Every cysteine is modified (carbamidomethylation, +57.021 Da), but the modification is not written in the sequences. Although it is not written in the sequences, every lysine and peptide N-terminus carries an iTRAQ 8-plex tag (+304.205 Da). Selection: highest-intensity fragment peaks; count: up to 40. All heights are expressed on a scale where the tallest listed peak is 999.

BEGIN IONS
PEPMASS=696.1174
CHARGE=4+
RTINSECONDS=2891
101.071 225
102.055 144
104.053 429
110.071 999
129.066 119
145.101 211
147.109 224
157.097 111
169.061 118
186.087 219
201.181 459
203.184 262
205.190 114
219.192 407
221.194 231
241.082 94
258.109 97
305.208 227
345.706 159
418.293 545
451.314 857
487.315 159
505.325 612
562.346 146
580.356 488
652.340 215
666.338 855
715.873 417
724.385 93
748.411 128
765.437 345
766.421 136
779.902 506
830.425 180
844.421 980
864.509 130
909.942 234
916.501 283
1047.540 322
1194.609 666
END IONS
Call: LSPGGAEMFHVQEMVVGQEK (99%)
Modified residues: only the fixed ones
Molecular formula: C108[13C]14H197N31[15N]2O36S2
Mass error: -1.6 ppm
Explained intensity: 77%
Bond coverage: 14 of 19
Order not fixed by the main ion series: P3-E7, G17-Q18
Ion assignments:
imm. Q 101.071
imm. E 102.055
imm. M 104.053
imm. H 110.071
int(GA) 129.066
int(VG) 157.097
int(GQ) 186.087
int(QE) 258.109
y3-H2O++ 345.706
b1 418.293
y1 451.314
b2-H2O 487.315
b2 505.325
y2-H2O 562.346
y2 580.356
b10++ 666.338
b11++ 715.873
y4-NH3 748.411
y4 765.437
b12++ 779.902
b13++ 844.421
y5 864.509
b14++ 909.942
b7 916.501
b8 1047.540
b9 1194.609

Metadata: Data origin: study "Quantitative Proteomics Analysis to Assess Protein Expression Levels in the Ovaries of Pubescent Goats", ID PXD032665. Taxonomy: Capra hircus. The sample: strain: Anhui white goat; material: ovary; itraq mix: prepubertal and pubertal ovaries. The digesting enzyme was trypsin. The instrument in this experiment was Q Exactive HF.